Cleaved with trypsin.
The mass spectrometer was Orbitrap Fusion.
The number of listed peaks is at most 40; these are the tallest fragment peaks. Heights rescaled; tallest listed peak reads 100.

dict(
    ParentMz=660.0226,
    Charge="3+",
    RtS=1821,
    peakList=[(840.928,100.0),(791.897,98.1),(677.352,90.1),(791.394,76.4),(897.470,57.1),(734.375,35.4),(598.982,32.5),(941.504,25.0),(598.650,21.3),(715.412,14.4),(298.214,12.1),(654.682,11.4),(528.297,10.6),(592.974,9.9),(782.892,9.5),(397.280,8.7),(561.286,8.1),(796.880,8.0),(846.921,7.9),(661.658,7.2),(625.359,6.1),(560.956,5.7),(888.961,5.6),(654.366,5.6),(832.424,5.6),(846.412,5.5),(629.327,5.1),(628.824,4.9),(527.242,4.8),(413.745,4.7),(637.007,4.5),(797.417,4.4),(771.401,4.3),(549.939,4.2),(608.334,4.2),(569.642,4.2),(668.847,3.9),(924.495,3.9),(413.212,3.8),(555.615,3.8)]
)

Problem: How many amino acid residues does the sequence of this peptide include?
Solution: A total of 18 residues.

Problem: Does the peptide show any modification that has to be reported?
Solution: No, there is none to report.

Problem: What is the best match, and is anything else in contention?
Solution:
1. ALIVNNPSDLPEPSKLDR (99%)

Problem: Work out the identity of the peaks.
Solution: 298.214 b(3), 397.280 b(4), 560.956 y(15) 3+, 561.286 y(15) 3+ 13C, 598.650 y(16) 3+, 598.982 y(16) 3+ 13C, 608.334 b(6)-NH3, 625.359 b(6), 628.824 y(11) 2+, 629.327 y(11) 2+ 13C, 668.847 y(12)-NH3 2+, 677.352 y(12) 2+, 715.412 y(6), 734.375 y(13) 2+, 782.892 y(14)-NH3 2+, 791.394 y(14) 2+, 791.897 y(14) 2+ 13C, 832.424 y(15)-NH3 2+, 840.928 y(15) 2+, 888.961 y(16)-NH3 2+, 897.470 y(16) 2+, 941.504 y(8)